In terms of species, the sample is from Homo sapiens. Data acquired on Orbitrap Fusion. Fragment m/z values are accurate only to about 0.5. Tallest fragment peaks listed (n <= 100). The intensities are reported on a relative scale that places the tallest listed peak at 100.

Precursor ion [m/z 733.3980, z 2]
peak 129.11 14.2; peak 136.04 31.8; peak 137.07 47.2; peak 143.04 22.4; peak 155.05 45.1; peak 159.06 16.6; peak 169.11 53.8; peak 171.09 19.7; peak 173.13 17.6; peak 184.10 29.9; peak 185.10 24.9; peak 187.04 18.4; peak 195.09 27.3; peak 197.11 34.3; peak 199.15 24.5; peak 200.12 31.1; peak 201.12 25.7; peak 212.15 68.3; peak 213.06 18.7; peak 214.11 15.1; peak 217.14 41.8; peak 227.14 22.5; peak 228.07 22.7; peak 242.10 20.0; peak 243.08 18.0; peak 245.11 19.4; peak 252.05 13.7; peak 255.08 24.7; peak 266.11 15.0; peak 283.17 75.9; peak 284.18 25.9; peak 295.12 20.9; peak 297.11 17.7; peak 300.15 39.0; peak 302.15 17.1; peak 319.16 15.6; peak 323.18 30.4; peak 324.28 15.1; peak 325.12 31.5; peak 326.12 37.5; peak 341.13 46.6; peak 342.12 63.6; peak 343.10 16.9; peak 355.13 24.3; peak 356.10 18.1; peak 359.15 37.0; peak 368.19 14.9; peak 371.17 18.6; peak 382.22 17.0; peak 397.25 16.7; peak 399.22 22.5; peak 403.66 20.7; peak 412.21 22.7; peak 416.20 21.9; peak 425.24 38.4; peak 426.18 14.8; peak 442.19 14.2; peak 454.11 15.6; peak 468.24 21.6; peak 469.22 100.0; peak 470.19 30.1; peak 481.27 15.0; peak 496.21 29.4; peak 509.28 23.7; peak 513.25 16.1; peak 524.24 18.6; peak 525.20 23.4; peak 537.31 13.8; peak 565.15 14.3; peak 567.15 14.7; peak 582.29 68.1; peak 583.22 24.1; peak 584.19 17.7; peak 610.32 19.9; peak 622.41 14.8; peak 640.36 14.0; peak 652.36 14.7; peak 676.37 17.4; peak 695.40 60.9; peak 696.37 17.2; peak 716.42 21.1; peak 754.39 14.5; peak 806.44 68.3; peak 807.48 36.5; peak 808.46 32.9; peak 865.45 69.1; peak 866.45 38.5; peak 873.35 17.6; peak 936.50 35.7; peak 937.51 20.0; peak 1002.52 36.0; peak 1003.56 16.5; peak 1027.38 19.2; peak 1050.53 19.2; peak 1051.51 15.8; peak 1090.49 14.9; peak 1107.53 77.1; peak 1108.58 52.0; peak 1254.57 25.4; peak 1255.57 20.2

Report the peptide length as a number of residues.
15 residues.

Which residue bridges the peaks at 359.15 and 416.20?
It works out to 57.05, which fits glycine (G) (residue mass 57.02).

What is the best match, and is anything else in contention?
NPFGNAGLLLGEAGK(+8) (99%)

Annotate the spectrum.
137.07 -> y1-H2O | 155.05 -> y1 | 184.10 -> a2 | 195.09 -> b2-NH3 or y2-NH3 | 212.15 -> y2 | 266.11 -> y3-NH3 | 283.17 -> y3 | 341.13 -> b3-H2O | 342.12 -> b3-NH3 | 359.15 -> b3 | 399.22 -> b4-NH3 | 412.21 -> y4 | 416.20 -> b4 | 469.22 -> y5 | 470.19 -> y5 iso1 | 513.25 -> b5-NH3 | 582.29 -> y6 | 676.37 -> y14++ | 695.40 -> y7 | 696.37 -> y7 iso1 | 808.46 -> y8 | 865.45 -> y9 | 866.45 -> y9 iso1 | 936.50 -> y10 | 937.51 -> y10 iso1 | 1050.53 -> y11 | 1051.51 -> y11 iso1 | 1107.53 -> y12 | 1108.58 -> y12 iso1 | 1254.57 -> b13 or y13